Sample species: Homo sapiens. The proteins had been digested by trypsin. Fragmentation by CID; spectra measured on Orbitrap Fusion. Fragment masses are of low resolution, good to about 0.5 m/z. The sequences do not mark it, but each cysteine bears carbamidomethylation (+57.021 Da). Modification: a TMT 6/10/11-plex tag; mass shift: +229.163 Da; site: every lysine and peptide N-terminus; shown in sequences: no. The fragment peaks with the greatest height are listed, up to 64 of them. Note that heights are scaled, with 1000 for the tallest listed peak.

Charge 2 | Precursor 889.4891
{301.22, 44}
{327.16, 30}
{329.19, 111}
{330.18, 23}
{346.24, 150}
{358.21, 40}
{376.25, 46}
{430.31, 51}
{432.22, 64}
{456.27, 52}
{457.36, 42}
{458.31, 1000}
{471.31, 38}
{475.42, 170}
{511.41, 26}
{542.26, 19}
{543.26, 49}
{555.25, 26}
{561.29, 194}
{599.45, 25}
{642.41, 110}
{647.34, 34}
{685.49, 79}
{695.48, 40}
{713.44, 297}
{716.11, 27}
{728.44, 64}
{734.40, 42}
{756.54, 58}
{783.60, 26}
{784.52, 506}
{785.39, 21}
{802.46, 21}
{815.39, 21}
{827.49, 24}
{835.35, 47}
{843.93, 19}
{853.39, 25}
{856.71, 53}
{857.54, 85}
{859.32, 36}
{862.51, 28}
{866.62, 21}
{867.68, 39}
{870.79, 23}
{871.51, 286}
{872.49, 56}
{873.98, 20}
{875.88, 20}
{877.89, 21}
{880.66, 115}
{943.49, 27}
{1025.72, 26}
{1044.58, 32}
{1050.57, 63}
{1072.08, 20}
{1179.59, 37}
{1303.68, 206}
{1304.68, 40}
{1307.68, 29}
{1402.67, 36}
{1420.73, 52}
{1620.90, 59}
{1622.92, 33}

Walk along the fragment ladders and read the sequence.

Precursor: m/z 889.4891; charge: 2+; neutral mass: 1776.964 Da.

y series, C-terminal end first, starting from the mass of water plus a proton (19.018):
y1 376.25: +357.23 = K(+229.16)
y2 475.42: +99.17 = V
y4 647.34: +171.92 = a gap that fits A + T, or D + G (order open)
y5 734.40: +87.06 = S
y ion 1050.57: +316.17 = a gap that fits C(+57.02) + R (order open)
y ion 1179.59: +129.02 = E
y ion 1307.68: +128.09 = Q
y ion 1420.73: +113.05 = L/I
From the final y ion to the full peptide (MH+): 357.24 = Q with the terminal +229.16

b-ion ladder, read starting at the N-terminus, from a single proton (1.007):
b1 358.21: +357.20 = Q with the terminal +229.16
b2 471.31: +113.10 = L/I
b3 599.45: +128.14 = Q
b4 728.44: +128.99 = E
b5 815.39: +86.95 = S
b6 943.49: +128.10 = Q
b7 1044.58: +101.09 = T
b ion 1303.68: +259.10 = a gap that fits C(+57.02) + V, or M + Q (order open)
b ion 1402.67: +98.99 = V
Gap from the last b ion to MH+ - H2O: 357.29 = K(+229.16)

Result: QLQESQTS{171.92}VK, incomplete where a mass is shown. Any L could be I.

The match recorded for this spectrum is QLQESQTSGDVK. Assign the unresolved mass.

GD accounts for the 171.92 gap (calc. 172.048).
The whole peptide comes to 1776.962 Da, against 1776.964 measured.

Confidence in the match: confident
Fragment matches: 358.21: b1, 376.25: y1, 458.31: y2-17, 471.31: b2, 475.42: y2, 599.45: b3, 647.34: y4, 728.44: b4, 734.40: y5, 815.39: b5, 880.66: precursor-18^2, 943.49: b6, 1044.58: b7, 1050.57: y8, 1179.59: y9, 1303.68: b10, 1304.68: b10 M+1, 1307.68: y10, 1402.67: b11, 1420.73: y11